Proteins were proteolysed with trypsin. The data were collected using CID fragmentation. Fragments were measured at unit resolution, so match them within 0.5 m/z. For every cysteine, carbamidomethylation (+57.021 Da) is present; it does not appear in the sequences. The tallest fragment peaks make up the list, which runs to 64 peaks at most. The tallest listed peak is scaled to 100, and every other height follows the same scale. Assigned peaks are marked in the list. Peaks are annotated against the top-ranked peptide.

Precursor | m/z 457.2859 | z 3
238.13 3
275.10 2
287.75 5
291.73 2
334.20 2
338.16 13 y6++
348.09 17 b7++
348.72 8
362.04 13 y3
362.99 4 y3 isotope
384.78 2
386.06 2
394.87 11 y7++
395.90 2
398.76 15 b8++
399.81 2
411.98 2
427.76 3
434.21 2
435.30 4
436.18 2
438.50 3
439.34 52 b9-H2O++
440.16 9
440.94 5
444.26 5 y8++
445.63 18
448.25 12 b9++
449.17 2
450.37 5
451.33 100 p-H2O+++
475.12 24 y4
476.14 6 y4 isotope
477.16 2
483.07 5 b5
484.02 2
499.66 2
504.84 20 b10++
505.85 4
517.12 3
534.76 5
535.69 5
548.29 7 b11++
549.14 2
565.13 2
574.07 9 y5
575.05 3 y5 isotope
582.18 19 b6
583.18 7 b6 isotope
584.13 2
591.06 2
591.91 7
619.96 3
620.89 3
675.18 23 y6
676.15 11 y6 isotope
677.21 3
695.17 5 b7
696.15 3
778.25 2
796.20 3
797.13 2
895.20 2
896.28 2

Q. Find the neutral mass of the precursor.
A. 1368.836 Da, the result of (m/z minus 1.00728) times 3.

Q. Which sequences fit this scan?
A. LGIAQVLTVISQK - very high, 99%

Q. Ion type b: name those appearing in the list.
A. b5, b6, b7, b8, b9, b10 and b11.

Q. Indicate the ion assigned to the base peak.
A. mz=451.33; ion=p-H2O+++; description=the whole peptide after loss of water

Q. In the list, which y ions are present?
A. y3, y4, y5, y6, y7 and y8.